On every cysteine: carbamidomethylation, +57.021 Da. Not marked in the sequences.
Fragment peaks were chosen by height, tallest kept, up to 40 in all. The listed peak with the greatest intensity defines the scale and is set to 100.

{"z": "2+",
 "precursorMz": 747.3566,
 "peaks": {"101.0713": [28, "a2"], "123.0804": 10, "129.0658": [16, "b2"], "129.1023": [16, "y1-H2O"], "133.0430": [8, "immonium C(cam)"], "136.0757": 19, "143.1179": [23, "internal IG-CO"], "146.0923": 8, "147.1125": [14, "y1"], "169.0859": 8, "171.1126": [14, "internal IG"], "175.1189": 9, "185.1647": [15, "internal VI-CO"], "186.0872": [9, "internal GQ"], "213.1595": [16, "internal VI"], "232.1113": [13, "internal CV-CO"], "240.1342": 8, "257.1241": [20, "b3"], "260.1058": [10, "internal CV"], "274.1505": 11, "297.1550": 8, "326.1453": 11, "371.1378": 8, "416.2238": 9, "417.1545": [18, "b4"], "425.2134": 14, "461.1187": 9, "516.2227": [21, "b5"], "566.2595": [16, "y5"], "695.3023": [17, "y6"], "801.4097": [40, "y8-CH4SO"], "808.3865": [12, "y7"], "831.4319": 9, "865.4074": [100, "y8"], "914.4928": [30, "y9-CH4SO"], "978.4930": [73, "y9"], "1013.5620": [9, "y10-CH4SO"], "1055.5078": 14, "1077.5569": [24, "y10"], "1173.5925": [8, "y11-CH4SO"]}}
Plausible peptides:
- AGQCVIGLQ[Deamidated]M[Oxidation]GTNK (confidence 0.95)
Modified residues: deamidation on Q9 and oxidation on M10; Chemical formula: C60H104N18O22S2; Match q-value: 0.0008; Taxon: Homo sapiens

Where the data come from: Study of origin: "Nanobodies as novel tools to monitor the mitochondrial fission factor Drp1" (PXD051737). Sampled organism(s): Homo sapiens. Recorded for this sample: strain: U2OS; material: cell lysate pull-down (bound fraction); extract: nanotrap immunoprecipitation. Digestion enzyme: trypsin. For these measurements the instrument was Q Exactive HF. Fragments with a clear isotope pattern were recalculated as singly charged ions.